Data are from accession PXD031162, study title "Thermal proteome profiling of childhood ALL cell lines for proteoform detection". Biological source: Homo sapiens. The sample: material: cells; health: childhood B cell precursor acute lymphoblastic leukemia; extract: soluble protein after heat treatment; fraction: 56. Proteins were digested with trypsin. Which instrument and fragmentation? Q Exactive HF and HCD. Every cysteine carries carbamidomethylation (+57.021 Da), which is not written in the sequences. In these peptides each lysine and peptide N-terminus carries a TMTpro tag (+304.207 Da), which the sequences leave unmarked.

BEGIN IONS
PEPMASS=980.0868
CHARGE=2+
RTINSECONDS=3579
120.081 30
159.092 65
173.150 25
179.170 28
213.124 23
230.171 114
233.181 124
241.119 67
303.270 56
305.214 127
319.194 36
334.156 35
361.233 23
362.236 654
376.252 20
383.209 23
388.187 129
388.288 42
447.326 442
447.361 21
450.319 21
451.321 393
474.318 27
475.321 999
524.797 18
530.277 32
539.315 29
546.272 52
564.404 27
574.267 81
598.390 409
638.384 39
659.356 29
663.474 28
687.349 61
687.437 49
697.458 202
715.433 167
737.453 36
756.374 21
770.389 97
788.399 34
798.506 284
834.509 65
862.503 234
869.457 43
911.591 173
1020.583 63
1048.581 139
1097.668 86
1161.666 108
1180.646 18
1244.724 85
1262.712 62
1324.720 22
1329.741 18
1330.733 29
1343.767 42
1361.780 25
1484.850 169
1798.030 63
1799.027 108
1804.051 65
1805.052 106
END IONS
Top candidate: GIPE(me)FWLTVFK
Posterior probability: 90%
Alternative assignments: none
Elemental formula: C85[13C]14H149N15[15N]4O21; Theoretical neutral mass: 1958.1527 Da; Error: +3.3 ppm; Backbone bonds with an ion: 9 of 10; From protein: Nucleosome assembly protein 1-like 1 (NAP1L1, P55209); Location: 166-176; Organism: Homo sapiens; Observed mass: 1958.159 Da
Assigned peaks: b2 = 475.321, b1 = 362.236, a2 = 447.326, y2 = 598.390, y1 = 451.321, y4 = 798.506, b5 = 862.503, y3 = 697.458, y5 = 911.591, y9 = 1484.850, b4 = 715.433, b6 = 1048.581, int. PE(me)F = 388.187, whole tag = 305.214, b7 = 1161.666, y6 = 1097.668, int. PE(me)FW = 574.267, int. PE(me) = 241.119, a5 = 834.509, immonium W = 159.092, a6 = 1020.583, b8 = 1262.712, int. PE(me)FWL = 687.349, a4 = 687.437, b9-H2O = 1343.767, int. FW = 334.156, int. PE(me)FWLT = 788.399, immonium F = 120.081, b9 = 1361.780, int. PE(me)-CO = 213.124